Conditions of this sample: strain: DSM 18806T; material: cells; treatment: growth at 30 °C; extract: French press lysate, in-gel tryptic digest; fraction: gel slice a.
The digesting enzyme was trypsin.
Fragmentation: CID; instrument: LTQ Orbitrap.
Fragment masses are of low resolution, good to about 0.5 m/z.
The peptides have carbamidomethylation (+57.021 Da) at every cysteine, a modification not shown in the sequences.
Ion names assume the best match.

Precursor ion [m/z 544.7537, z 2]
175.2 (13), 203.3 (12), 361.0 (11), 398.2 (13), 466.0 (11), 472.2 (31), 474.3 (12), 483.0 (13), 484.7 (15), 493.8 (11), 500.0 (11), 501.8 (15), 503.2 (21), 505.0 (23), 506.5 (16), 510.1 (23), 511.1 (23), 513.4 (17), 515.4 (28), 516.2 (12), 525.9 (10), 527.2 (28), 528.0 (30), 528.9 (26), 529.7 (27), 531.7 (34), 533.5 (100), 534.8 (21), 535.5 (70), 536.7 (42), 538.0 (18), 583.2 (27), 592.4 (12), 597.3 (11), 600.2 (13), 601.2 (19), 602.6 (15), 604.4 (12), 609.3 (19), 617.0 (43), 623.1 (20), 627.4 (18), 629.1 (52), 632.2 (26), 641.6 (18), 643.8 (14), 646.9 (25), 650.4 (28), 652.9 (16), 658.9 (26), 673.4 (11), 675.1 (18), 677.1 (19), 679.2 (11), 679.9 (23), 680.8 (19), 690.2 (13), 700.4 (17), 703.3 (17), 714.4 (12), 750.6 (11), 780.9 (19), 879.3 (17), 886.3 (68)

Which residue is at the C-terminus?
Arginine (R)

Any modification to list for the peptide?
No.

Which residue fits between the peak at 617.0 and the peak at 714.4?
The separation is 97.4, consistent with proline (P) at residue mass 97.1.

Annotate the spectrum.
472.2 y4
700.4 y6
886.3 y8
503.2 b5
617.0 b6
714.4 b7
600.2 b6-NH3
361.0 a4
175.2 y1 or a2
535.5 p-H2O(2+)

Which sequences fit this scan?
TTDANNPEAR - confident

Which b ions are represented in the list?
b5, b6 and b7.

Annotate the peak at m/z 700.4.
That's y6 at m/z 700.4, in other words the last 6 residues (NNPEAR), charge 1+.